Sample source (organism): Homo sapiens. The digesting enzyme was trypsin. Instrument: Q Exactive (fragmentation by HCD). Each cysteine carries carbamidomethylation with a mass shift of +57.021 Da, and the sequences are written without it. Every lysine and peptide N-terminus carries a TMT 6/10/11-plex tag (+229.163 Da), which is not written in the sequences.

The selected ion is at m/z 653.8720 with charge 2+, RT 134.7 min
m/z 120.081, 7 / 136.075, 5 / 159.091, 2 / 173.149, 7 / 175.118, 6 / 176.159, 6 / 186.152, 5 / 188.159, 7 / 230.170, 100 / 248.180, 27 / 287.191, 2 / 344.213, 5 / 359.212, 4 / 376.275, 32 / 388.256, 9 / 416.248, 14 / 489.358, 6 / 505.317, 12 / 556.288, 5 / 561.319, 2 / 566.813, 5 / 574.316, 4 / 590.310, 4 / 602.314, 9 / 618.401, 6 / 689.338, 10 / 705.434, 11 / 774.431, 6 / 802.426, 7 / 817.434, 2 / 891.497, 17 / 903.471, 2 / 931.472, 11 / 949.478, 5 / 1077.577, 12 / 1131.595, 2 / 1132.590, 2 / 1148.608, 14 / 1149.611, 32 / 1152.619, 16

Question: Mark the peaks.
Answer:
159.091: W immonium
230.170: whole tag
344.213: y4-H2O++
376.275: y1
388.256: a1
416.248: b1
505.317: y2
574.316: a3
602.314: b3
618.401: y3
689.338: b4
705.434: y4
774.431: a5
802.426: b5
891.497: y6
903.471: a6
931.472: b6

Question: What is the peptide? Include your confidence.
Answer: WGESLEK (very strong)

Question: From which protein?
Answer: Regulator of G-protein signaling 3 (RGS3, P49796), residues 1070 to 1076.